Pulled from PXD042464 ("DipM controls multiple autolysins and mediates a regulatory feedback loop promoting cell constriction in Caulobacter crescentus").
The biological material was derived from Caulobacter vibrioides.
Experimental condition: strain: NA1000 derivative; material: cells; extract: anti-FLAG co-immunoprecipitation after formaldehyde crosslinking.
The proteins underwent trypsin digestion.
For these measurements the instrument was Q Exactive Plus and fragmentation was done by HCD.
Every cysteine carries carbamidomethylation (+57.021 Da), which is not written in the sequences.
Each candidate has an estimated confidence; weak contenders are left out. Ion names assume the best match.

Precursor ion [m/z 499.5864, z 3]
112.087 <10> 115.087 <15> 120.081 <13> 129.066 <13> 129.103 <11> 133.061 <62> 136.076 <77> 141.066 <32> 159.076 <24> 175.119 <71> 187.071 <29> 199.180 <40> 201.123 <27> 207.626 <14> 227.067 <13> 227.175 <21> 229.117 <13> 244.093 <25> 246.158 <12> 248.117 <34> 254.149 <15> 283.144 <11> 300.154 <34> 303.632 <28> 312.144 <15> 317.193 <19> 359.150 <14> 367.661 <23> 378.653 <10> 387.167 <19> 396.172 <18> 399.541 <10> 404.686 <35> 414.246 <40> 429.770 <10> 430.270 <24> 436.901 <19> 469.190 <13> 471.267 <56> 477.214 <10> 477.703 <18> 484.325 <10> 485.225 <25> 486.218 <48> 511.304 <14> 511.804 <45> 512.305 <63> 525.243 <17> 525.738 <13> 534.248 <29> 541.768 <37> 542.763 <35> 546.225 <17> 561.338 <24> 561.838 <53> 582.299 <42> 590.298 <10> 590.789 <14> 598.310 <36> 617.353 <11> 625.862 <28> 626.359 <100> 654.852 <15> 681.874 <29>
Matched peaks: no ion series assigned
Proposed peptides: no reliable match